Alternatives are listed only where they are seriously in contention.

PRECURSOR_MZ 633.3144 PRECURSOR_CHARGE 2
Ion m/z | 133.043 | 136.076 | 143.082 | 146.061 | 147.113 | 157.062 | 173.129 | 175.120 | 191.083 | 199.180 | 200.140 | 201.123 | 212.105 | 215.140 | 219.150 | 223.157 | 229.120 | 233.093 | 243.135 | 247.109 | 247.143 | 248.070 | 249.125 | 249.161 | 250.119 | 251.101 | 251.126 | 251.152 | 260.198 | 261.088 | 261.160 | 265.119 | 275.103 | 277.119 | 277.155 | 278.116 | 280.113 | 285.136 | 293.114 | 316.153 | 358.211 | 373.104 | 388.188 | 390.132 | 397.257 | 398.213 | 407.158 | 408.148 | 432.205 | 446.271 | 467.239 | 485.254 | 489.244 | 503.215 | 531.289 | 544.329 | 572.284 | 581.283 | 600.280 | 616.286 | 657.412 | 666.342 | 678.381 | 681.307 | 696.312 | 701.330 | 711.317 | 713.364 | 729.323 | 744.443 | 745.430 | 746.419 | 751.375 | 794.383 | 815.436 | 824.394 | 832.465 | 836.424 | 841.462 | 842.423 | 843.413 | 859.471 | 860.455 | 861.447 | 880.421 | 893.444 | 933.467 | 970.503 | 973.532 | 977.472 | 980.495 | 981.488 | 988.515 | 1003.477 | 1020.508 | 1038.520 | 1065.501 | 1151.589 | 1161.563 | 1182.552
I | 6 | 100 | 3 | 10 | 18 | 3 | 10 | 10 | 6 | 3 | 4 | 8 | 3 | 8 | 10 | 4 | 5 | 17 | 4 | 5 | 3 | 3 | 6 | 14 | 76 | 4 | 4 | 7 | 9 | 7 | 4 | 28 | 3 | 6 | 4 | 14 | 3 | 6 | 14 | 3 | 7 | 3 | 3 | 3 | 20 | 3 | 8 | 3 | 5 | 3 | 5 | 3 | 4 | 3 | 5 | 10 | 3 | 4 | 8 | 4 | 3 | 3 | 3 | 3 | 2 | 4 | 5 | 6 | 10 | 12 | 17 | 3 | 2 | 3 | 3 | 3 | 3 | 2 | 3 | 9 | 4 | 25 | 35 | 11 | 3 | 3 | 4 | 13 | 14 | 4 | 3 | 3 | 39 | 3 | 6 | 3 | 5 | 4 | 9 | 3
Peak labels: 136.076 is imm. Y | 147.113 is y1 | 173.129 is int(SL-28) | 201.123 is int(SL) | 223.157 is int(HI-28) | 250.119 is a2 | 251.152 is int(HI) | 260.198 is y2 | 261.088 is b2-17 | 261.160 is int(LF) | 265.119 is int(YE-28) | 275.103 is int(YE-18) | 278.116 is b2 | 285.136 is int(FH) | 293.114 is int(YE) | 316.153 is int(DSL) | 390.132 is b3-17 | 397.257 is y3 | 407.158 is b3 | 485.254 is int(SLFH) | 544.329 is y4 | 657.412 is y5 | 744.443 is y6 | 841.462 is y7-18 | 859.471 is y7 | 970.503 is y8-18 | 988.515 is y8
First choice: NYEDSLFHIK
Match confidence: high
Mods: none
Monoisotopic mass: 1264.6088 Da
Explained intensity: 53%
Bond coverage: 8 of 9
Measured neutral mass: 1264.614 Da
Order not shown by the fragments: N1-Y2

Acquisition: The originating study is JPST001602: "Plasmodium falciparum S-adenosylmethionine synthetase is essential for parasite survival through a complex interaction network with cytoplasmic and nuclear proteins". Experimental condition: organism: Plasmodium falciparum; strain: NF54; extract: streptavidin pull-down of biotinylated proteins; method: nanoLC-MS/MS Orbitrap Exploris 480 DDA positive mode. Proteolytic enzyme: trypsin. Fragmented by HCD.